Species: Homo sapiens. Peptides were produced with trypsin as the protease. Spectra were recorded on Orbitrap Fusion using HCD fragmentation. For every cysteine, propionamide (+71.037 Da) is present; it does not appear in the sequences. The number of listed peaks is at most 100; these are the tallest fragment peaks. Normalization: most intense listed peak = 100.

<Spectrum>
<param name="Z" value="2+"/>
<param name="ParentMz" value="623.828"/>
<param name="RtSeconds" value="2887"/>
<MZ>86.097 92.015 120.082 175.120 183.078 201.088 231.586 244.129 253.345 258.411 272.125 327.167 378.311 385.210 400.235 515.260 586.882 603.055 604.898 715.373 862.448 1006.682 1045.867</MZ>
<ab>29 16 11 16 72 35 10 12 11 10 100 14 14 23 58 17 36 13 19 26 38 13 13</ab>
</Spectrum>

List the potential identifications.
(+42.01)-SAALFSLDGPAR
Certainty: 0.99

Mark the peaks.
- 86.097: immonium L/I
- 120.082: immonium F
- 175.120: y1
- 183.078: b2-H2O
- 201.088: b2
- 244.129: a3
- 272.125: b3
- 385.210: b4
- 400.235: y4
- 515.260: y5
- 715.373: y7
- 862.448: y8

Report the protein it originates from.
CCAAT/enhancer-binding protein delta (CEBPD, P49716), residues 2 to 13.

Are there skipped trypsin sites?
Zero.

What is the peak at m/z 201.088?
m/z 201.088 is assigned as b2, that is, the first 2 residues (SA), charge 1+.

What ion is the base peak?
The m/z 272.125 peak is b3, meaning the first 3 residues (SAA), charge 1+.